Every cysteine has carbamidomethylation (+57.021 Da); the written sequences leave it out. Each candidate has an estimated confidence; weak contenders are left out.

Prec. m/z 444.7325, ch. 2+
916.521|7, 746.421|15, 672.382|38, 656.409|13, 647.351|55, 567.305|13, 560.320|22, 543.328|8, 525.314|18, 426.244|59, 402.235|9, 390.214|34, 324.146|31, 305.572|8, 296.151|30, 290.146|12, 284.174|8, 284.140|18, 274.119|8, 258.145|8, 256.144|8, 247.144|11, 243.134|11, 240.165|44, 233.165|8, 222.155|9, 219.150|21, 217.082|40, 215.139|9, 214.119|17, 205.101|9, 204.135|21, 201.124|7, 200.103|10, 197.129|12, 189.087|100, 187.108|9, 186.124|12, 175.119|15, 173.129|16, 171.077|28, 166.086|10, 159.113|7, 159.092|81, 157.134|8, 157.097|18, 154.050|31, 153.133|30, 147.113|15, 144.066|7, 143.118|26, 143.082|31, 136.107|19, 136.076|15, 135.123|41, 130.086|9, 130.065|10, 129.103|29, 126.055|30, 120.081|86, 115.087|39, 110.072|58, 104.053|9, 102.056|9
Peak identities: y1 +K(+6) at 153.133, y2 +S at 240.165, y3 +W at 426.244, y4 +V at 525.314, y5 +F at 672.382, b2 +SE at 217.082, y1-18 at 135.123, y1-17 at 136.107, y2-18 at 222.155, a2 at 189.087, imm E at 102.056, imm F at 120.081, imm W at 159.092
Peptide: SEFVWSK(+6)
Est. probability: 99%
Mods: a heavy SILAC label on K7; Theoretical neutral mass: 887.4484 Da; Precursor mass error: +2.2 ppm; Source protein: Myomesin-1 (Myom1, Q62234); Location: 1149-1155; Species: Mus musculus; Residues whose order the peaks leave open: S1-E2

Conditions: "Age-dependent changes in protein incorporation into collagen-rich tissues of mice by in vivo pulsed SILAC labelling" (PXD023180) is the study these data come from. Source species: Mus musculus. Conditions of this sample: treatment: pulsed SILAC heavy lysine diet. Protease for the digest: trypsin. The data were collected using HCD fragmentation.